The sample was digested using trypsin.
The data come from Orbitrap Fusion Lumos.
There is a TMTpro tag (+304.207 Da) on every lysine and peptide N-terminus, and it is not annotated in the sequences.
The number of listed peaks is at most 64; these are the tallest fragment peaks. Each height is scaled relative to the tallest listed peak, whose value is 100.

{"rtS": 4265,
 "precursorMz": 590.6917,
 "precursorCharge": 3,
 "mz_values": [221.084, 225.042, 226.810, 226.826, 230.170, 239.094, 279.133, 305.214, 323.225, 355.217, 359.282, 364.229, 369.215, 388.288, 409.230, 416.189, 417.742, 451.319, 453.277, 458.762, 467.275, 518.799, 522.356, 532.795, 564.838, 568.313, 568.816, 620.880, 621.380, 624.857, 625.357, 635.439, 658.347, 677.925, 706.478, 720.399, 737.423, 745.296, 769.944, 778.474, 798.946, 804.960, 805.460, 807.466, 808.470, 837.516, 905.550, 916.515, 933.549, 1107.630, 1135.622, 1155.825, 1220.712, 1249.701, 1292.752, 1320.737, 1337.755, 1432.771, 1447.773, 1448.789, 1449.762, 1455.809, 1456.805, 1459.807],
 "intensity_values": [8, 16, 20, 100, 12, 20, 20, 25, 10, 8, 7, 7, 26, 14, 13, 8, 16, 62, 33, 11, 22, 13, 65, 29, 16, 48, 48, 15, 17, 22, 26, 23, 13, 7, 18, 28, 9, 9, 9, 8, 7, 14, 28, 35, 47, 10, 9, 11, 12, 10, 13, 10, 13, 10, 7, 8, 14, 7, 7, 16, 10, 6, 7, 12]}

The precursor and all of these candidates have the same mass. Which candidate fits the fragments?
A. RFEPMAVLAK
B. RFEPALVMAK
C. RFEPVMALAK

Choose C, RFEPVMALAK. b and y ions with a match: 9 for A, 6 for B and 14 for C.

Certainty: 0.99
Matched peaks:
- whole tag, 305.214
- b3^2, 369.215
- b4-17^2, 409.230
- b4^2, 417.742
- y1, 451.319
- b5-17^2, 458.762
- b5^2, 467.275
- y2, 522.356
- b6^2, 532.795
- b7^2, 568.313
- b7^2 M+1, 568.816
- b8^2, 624.857
- b8^2 M+1, 625.357
- y3, 635.439
- y4, 706.478
- b3-17, 720.399
- b3, 737.423
- y5, 837.516
- a5, 905.550
- b5-17, 916.515
- b5, 933.549
- a7, 1107.630
- b7, 1135.622